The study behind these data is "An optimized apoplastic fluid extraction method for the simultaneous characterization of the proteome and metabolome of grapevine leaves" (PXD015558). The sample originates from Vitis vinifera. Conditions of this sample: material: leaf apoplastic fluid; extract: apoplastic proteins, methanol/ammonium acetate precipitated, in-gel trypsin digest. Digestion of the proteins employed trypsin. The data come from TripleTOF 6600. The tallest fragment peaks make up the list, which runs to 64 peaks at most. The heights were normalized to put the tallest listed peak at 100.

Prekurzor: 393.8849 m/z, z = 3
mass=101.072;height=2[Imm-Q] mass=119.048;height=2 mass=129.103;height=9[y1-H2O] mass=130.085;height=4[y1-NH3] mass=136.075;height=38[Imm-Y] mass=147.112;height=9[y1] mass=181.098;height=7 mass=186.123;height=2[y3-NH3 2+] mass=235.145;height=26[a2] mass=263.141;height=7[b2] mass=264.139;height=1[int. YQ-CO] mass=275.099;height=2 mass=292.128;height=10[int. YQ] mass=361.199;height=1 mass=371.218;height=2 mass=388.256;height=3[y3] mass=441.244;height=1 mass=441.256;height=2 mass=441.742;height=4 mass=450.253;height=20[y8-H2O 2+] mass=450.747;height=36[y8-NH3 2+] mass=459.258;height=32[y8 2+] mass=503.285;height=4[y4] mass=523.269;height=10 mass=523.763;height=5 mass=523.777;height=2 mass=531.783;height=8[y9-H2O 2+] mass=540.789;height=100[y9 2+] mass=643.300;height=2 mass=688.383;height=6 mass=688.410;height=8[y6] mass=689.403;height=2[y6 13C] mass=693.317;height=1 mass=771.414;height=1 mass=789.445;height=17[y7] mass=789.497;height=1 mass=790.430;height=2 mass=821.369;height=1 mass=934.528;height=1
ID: VYQTGKDQIK
Certainty: 0.99
Modified residues: none
Calculated monoisotopic mass: 1178.6295 Da
Mass error: +2.8 ppm
Cleavages seen: 7 of 9
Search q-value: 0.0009
Neutral mass: 1178.633 Da